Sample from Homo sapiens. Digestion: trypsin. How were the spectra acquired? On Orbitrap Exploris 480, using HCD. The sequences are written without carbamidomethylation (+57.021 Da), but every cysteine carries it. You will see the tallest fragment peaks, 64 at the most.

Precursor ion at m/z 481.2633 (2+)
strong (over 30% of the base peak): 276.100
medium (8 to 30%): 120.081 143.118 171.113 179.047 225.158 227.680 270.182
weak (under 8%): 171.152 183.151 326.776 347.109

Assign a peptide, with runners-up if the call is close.
* GLVVLGFPC | high, 99%

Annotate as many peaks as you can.
120.081 imm(F); 143.118 a(2); 171.113 b(2); 179.047 y(1); 270.182 b(3); 276.100 y(2)

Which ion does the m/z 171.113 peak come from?
The peak at m/z 171.113 is assigned to b(2), which represents the first 2 residues (GL), charge 1+.